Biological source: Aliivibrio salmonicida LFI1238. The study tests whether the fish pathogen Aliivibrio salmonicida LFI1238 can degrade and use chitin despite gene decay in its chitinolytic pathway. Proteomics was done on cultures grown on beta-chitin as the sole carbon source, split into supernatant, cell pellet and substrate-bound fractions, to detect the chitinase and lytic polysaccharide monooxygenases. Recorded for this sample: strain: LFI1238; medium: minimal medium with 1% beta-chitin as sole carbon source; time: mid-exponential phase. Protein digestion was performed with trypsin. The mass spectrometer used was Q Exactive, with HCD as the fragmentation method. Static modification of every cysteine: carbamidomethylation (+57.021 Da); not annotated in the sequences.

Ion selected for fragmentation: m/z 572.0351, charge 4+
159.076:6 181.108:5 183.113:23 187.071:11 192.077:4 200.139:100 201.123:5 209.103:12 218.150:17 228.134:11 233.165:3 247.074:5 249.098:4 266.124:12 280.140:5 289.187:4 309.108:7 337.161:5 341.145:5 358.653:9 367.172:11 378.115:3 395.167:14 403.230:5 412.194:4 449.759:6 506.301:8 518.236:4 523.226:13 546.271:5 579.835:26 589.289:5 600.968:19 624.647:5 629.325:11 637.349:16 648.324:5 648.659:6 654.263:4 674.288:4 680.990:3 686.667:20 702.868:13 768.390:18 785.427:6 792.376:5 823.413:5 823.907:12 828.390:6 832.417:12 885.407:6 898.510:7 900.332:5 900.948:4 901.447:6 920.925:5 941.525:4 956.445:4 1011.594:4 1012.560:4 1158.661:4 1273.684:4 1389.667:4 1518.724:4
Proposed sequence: NIDAAHQMMDFLLRPENAAK, 0.99
Formula: C98H157N29O30S2
Intensity explained: 75%
Bonds covered: 16 of 19
Taxon: Aliivibrio salmonicida
Peaks accounted for:
* 159.076 = int. DA-CO
* 181.108 = int. AH-CO
* 187.071 = int. DA
* 200.139 = a(2)+
* 201.123 = y(2)-NH3+
* 209.103 = int. AH
* 218.150 = y(2)+
* 228.134 = b(2)+
* 247.074 = int. MD
* 266.124 = int. HQ
* 280.140 = int. AAH
* 289.187 = y(3)+
* 337.161 = int. AHQ
* 341.145 = int. PEN
* 378.115 = int. MMD
* 395.167 = int. DAAH
* 403.230 = y(4)+
* 449.759 = y(8)++
* 506.301 = y(9)++
* 579.835 = y(10)++
* 600.968 = y(15)+++
* 624.647 = y(16)+++
* 629.325 = y(6)+
* 637.349 = y(11)++
* 648.324 = y(17)+++
* 648.659 = y(17)+++ isotope
* 686.667 = y(18)+++
* 702.868 = y(12)++
* 768.390 = y(13)++
* 785.427 = y(7)+
* 823.413 = y(14)-H2O++
* 823.907 = y(14)-NH3++
* 832.417 = y(14)++
* 898.510 = y(8)+
* 900.948 = y(15)++
* 901.447 = y(15)++ isotope
* 1011.594 = y(9)+
* 1158.661 = y(10)+
* 1273.684 = y(11)+